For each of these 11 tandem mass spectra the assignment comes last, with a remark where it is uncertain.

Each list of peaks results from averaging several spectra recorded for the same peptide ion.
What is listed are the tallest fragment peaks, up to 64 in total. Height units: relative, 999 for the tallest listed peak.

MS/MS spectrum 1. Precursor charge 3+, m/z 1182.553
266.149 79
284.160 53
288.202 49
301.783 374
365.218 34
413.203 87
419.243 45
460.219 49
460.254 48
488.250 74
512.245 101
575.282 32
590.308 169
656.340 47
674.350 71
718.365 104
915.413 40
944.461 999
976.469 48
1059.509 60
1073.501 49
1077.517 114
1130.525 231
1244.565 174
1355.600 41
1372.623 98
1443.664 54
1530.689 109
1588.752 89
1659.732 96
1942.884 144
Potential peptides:
1. AGYPVAVSSGATPTASN(+0.98)APSVESAQNGEPEQGNMLR (90%)
Fragment assignments:
944.461 → y8
1130.525 → y10
1244.565 → y11
590.308 → y5
1942.884 → y18
1530.689 → y14
718.365 → y6
1372.623 → y12
1659.732 → y15
413.203 → int. PSVE
266.149 → int. PSV-18
488.250 → b5
1443.664 → y13
284.160 → int. PSV
1073.501 → y9
288.202 → y2
460.254 → a5
419.243 → y3
1355.600 → y12-17

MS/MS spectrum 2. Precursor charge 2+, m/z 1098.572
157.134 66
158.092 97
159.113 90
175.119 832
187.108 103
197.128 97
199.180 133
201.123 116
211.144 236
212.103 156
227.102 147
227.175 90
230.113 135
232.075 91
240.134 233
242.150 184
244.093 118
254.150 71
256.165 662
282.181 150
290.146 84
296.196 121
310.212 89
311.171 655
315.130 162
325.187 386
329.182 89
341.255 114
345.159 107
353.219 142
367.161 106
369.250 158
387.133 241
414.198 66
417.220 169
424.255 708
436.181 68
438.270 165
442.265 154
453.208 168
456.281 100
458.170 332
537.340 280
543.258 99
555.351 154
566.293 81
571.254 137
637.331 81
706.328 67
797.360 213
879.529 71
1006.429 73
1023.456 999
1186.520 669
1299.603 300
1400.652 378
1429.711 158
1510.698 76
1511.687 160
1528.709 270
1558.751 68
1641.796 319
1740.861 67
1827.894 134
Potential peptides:
1. AALISVLQTLYPEC(+57.02)AIYDR (99%)
Fragment assignments:
1023.456 → y8
175.119 → y1
1186.520 → y9
256.165 → b3
1400.652 → y11
458.170 → int. PEC(+57.02)A
1641.796 → y13
1299.603 → y10
537.340 → b6-18
1528.709 → y12
387.133 → int. PEC(+57.02)
797.360 → y6
242.150 → int. LQ
453.208 → y3
438.270 → b5-18
1511.687 → y12-17
369.250 → b4
212.103 → int. QT-18
442.265 → int. VLQT
555.351 → b6
227.102 → int. PE
571.254 → int. PEC(+57.02)AI
230.113 → int. QT
1827.894 → y15
199.180 → int. LI-28
201.123 → int. IS
341.255 → a4
345.159 → int. C(+57.02)AI
187.108 → int. SV
456.281 → b5
158.092 → y1-17
232.075 → int. C(+57.02)A
227.175 → int. LI
159.113 → int. SV-28
290.146 → y2
637.331 → y5
566.293 → y4
1510.698 → y12-18
1006.429 → y8-17
879.529 → b9-18
436.181 → y3-17
1740.861 → y14

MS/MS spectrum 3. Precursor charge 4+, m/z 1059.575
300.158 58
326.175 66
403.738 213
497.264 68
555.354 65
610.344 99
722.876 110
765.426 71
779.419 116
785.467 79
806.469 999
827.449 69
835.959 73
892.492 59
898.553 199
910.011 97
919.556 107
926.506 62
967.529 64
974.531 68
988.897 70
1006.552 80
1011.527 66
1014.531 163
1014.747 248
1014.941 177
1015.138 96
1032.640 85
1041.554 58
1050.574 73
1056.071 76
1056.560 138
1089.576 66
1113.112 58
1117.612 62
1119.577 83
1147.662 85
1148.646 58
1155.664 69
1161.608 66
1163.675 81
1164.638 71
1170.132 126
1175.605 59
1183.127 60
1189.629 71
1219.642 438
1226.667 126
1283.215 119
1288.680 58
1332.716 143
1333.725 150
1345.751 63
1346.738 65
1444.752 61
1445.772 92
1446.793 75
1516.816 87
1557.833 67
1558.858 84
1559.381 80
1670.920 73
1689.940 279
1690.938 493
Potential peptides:
1. AKEIIFNSDTPIDLILLDIYMQKENGLDLLPVLHNAR (90%)
Fragment assignments:
806.469 → y7
403.738 → y7(2+)
1056.560 → y18(2+) M+1
1170.132 → y20(2+)
1226.667 → y21(2+)
1283.215 → y22(2+)
779.419 → b14(2+)
722.876 → b13(2+)
919.556 → y8
610.344 → y5
1445.772 → b13 M+1
1032.640 → y9
1147.662 → y10
1558.858 → y27(2+)
1119.577 → b10
1006.552 → b18(2+)
1559.381 → y27(2+) M+1
1056.071 → y18(2+)
1446.793 → b13 M+2
835.959 → b15(2+)
1670.920 → b15
827.449 → b15-17(2+)
497.264 → y4
974.531 → y17(2+)
1557.833 → b14
1161.608 → y20-17(2+)
326.175 → int. PID
555.354 → b5
1444.752 → b13
892.492 → b16(2+)

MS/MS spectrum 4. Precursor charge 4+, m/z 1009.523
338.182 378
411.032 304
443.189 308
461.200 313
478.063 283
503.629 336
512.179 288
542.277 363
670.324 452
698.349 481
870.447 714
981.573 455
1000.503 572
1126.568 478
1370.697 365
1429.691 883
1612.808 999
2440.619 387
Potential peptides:
1. AEETSNRVIN(+0.98)GVVELPKDQAVLIEPFDTVTVQGFYR (60%)
Fragment assignments:
1612.808 → b15
1429.691 → y12
870.447 → y7
1000.503 → b9
670.324 → y5
338.182 → y2
1370.697 → b13
542.277 → y4
461.200 → int. PFDT

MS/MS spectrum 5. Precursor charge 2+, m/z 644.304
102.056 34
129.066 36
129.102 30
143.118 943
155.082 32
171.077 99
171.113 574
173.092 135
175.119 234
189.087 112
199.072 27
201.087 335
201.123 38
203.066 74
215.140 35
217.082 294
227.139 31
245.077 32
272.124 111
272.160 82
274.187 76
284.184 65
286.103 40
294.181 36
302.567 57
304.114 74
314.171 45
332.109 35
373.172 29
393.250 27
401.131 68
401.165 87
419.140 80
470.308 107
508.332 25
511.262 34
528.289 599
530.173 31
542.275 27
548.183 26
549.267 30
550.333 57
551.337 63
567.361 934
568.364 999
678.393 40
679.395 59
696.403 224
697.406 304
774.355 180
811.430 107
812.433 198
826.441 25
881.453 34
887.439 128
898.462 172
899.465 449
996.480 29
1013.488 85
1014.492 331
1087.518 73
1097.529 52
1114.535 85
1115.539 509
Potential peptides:
1. AEAEIMDPQQR (99%)
Fragment assignments:
528.289 → y4
201.087 → b2
175.119 → y1
774.355 → y6
173.092 → a2
887.439 → y7
272.124 → b3
401.165 → b4
1087.518 → y9
102.056 → imm E
511.262 → y4-17
373.172 → a4

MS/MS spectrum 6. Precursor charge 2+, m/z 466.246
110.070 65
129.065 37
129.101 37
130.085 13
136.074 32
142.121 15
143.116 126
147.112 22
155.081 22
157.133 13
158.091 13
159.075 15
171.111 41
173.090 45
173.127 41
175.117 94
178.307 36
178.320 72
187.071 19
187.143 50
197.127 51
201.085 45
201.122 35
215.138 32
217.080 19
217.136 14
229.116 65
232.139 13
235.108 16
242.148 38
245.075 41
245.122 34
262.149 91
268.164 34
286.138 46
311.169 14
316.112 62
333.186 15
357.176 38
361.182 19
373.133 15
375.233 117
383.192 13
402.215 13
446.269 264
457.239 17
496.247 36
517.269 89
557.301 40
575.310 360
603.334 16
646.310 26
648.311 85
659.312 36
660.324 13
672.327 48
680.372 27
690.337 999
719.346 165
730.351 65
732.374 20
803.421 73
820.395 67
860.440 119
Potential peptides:
1. AGIDEAISR (99%)
Fragment assignments:
690.337 → y6
575.310 → y5
446.269 → y4
143.116 → int. GI-28
860.440 → y8
375.233 → y3
175.117 → y1
262.149 → y2
803.421 → y7
229.116 → int. ID
316.112 → int. DEA
672.327 → y6-18
286.138 → int. GID
201.085 → int. EA
173.090 → int. EA-28
245.075 → int. DE
173.127 → int. IS-28
171.111 → int. GI
557.301 → y5-18
242.148 → b3
357.176 → b4
129.065 → b2
201.122 → int. IS
245.122 → y2-17
217.080 → int. DE-28
457.239 → parent-18(2+)
158.091 → y1-17
402.215 → y7(2+)

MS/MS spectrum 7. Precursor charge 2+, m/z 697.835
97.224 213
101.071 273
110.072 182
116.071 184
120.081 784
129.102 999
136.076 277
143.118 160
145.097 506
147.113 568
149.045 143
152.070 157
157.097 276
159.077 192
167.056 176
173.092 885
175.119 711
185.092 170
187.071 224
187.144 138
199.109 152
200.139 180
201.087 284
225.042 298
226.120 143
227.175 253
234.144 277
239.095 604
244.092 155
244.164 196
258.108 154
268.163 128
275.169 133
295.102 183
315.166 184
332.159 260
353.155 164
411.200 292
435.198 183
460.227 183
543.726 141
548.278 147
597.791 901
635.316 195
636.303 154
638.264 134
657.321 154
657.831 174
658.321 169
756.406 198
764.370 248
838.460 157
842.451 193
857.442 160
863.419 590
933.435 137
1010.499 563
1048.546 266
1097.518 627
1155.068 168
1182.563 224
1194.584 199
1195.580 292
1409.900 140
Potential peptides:
1. AEPSFVESLC(+57.02)QK (99%)
Fragment assignments:
129.102 → y1-18
597.791 → y10(2+)
173.092 → a2
120.081 → imm F
1097.518 → y9
863.419 → y7
147.113 → y1
1010.499 → y8
1195.580 → y10 M+1
201.087 → b2
101.071 → imm Q
332.159 → int. PSF
764.370 → y6
1194.584 → y10
635.316 → y5
435.198 → y3
548.278 → y4
275.169 → y2

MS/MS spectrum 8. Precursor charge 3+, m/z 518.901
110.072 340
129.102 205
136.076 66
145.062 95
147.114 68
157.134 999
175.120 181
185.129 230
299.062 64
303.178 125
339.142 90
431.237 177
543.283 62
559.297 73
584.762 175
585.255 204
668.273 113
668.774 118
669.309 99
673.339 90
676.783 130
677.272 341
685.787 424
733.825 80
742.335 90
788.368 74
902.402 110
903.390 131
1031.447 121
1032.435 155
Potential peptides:
1. ALSNHEN(+0.98)DNQQQR (75%)
2. ALSN(+0.98)HENDNQQQR (25%)
Fragment assignments for the leading candidate:
157.134 → a2
685.787 → y11(2+)
677.272 → y11-17(2+)
110.072 → imm H
185.129 → b2
585.255 → y9(2+)
175.120 → y1
431.237 → y3
1032.435 → y8
903.390 → y7
676.783 → y11-18(2+)
303.178 → y2
673.339 → y5
339.142 → int. SNH
742.335 → y12(2+)
733.825 → y12-17(2+)
788.368 → y6
559.297 → y4

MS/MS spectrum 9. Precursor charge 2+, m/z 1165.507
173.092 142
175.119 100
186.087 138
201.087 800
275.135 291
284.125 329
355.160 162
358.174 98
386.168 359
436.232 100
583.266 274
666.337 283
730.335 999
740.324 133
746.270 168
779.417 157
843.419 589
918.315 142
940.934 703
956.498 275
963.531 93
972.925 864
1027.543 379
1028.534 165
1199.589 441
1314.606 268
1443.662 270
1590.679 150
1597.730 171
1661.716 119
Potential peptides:
1. AEGQPDAAM(+15.99)EDGDALIFM(+15.99)NFR (99%)
Fragment assignments:
730.335 → y5
972.925 → y17(2+)
201.087 → b2
940.934 → y17-64(2+)
843.419 → y6
1199.589 → y10
1027.543 → y8
386.168 → b4
284.125 → int. PDA
666.337 → y5-64
956.498 → y7
583.266 → y4
1443.662 → y12
1314.606 → y11
1597.730 → y14-64
1028.534 → y8 M+1
355.160 → int. PDAA
779.417 → y6-64
1590.679 → y13
173.092 → a2
186.087 → int. GQ
740.324 → b8
1661.716 → y14
436.232 → y3
175.119 → y1
358.174 → a4
963.531 → y8-64

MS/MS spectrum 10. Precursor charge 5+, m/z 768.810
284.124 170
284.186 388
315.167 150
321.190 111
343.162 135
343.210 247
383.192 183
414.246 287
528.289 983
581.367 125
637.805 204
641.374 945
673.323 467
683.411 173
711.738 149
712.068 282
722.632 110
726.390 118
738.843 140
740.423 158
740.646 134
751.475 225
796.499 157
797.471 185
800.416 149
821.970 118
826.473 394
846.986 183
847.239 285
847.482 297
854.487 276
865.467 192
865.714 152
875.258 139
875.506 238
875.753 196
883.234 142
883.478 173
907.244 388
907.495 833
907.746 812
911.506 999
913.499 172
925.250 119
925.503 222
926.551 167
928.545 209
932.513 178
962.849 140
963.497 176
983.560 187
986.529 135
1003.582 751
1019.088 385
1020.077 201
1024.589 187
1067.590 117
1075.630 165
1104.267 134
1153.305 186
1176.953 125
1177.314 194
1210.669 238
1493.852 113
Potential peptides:
1. AAAPAFSEESIRDAAAMIN(+0.98)AAKRPVLYLGGGVINAPAR (90%)
Fragment assignments:
911.506 → y10
528.289 → y5
641.374 → y6
673.323 → b13(2+)
414.246 → y4
854.487 → y9
343.210 → y3
1024.589 → y11
797.471 → y8
926.551 → y18(2+)
321.190 → y6(2+)

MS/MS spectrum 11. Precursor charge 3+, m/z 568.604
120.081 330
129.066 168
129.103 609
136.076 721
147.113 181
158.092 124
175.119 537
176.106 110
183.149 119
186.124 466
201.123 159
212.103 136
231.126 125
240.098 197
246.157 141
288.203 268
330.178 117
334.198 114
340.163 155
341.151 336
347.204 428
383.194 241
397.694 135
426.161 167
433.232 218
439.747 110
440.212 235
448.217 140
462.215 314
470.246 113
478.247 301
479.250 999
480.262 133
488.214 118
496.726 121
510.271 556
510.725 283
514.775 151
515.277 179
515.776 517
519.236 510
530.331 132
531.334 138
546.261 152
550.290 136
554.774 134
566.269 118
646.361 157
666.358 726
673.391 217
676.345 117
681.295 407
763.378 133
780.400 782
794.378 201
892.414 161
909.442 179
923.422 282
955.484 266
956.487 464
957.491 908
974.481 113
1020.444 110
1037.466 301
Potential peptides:
1. AGGKHN(+0.98)DLEN(+0.98)VGYTAR (99%)
Fragment assignments:
666.358 → y6
136.076 → imm Y
510.271 → y4
175.119 → y1
347.204 → y3
681.295 → b7
341.151 → b7(2+)
462.215 → b9(2+)
510.725 → b10-18(2+)
923.422 → b9
433.232 → b5-18
794.378 → b8
129.066 → b2
892.414 → y8-18
246.157 → y2
397.694 → b8(2+)
763.378 → y7-18
158.092 → a3
566.269 → b6
330.178 → y3-17
1020.444 → b10-18

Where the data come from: Organism(s): Escherichia coli. Dissociation method: HCD.